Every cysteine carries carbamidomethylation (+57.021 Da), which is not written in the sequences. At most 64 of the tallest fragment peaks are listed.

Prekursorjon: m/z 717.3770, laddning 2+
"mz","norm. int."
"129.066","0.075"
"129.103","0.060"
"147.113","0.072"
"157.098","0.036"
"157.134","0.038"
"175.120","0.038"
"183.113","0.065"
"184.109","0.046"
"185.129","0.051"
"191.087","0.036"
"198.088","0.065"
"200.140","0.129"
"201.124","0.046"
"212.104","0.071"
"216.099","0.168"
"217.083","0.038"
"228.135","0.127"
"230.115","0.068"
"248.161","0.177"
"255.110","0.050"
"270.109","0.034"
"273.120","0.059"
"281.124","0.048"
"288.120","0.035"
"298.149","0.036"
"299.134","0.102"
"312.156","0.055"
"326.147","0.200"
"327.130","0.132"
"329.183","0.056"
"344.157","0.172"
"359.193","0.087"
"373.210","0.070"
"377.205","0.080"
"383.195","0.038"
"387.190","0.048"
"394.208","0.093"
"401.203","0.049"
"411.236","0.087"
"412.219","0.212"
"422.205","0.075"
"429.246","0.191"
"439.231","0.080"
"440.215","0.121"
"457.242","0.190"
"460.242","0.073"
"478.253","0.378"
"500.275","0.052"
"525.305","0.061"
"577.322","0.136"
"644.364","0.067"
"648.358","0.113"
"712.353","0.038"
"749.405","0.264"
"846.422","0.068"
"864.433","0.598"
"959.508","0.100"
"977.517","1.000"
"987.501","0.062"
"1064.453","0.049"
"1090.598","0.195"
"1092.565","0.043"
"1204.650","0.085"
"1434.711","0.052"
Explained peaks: 977.517 -> y9, 864.433 -> y8, 478.253 -> y4, 749.405 -> y7, 326.147 -> b4-H2O, 1090.598 -> y10, 429.246 -> a5, 457.242 -> b5, 248.161 -> y2, 344.157 -> b4, 216.099 -> int(TN), 577.322 -> y5, 327.130 -> b4-NH3, 200.140 -> int(NI-CO), 228.135 -> int(NI), 440.215 -> b5-NH3, 648.358 -> y6, 959.508 -> y9-H2O, 359.193 -> y3-H2O, 1204.650 -> y11, 439.231 -> b5-H2O, 377.205 -> y3, 129.066 -> b2, 460.242 -> y4-H2O, 147.113 -> y1, 212.104 -> b3-H2O, 373.210 -> int(TAVT), 230.115 -> b3, 846.422 -> y8-H2O, 183.113 -> int(VT-H2O), 198.088 -> int(TN-H2O), 129.103 -> y1-H2O, 273.120 -> int(GTN), 329.183 -> int(TNI), 255.110 -> int(GTN-H2O), 401.203 -> int(LDTA), 387.190 -> int(DTAV), 201.124 -> int(VT), 217.083 -> int(DT), 288.120 -> int(DTA), 270.109 -> int(DTA-H2O)
Assignment: AGTNILDTAVTETK (confident, 99%)
Mods: none
Elemental formula: C60H104N16O24
Theoretical neutral mass: 1432.7409 Da
Explained intensity: 80%
Cleavages seen: 12 of 13
From protein: Alanine--tRNA ligase (alaS2, A0ABY3ZA84)
Observed mass: 1432.739 Da

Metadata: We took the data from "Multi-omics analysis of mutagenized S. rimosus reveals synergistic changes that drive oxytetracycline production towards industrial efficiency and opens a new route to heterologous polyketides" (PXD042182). The sample analysed here came from Streptomyces rimosus subsp. rimosus. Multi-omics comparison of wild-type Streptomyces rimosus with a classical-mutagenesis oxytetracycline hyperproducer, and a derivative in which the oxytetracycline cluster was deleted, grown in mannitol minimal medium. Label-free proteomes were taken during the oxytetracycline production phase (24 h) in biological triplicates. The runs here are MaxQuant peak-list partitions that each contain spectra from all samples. The sample: material: cells. The proteins underwent trypsin digestion. Analysis was carried out on Q Exactive HF. Fragments with a clear isotope pattern were recalculated as singly charged ions.